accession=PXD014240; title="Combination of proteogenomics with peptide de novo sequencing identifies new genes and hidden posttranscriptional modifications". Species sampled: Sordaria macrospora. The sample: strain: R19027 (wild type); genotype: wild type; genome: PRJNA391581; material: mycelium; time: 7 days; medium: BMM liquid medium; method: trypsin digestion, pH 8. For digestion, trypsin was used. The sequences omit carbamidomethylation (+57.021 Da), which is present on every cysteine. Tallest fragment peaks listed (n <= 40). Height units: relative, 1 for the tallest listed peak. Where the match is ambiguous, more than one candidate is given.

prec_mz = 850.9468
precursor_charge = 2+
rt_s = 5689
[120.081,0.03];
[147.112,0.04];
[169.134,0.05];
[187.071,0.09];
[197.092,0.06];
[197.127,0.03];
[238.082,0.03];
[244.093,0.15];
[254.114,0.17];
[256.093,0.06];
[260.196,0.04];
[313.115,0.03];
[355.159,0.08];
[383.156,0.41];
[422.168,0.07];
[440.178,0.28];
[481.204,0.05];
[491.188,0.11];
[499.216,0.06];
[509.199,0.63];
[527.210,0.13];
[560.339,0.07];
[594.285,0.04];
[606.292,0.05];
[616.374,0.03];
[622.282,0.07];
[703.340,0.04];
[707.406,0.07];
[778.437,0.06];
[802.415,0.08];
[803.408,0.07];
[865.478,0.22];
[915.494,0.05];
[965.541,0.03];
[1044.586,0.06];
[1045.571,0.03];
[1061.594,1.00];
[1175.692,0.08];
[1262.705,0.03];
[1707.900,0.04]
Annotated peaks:
120.081 imm. F
147.112 y1
169.134 int(PV-CO)
187.071 int(GE)
197.092 b2
197.127 int(PV)
244.093 int(GEG)
254.114 b3
260.196 y2
355.159 a4
383.156 b4
422.168 b5-H2O
440.178 b5
499.216 a6
509.199 b6-H2O
527.210 b6
560.339 y5
622.282 b7-H2O
707.406 y6
778.437 y7
865.478 y8
1061.594 y10
Peptide matches:
1. VN[Ammonia-loss]GEGSLPVSAFSNVLK (prob. 75%)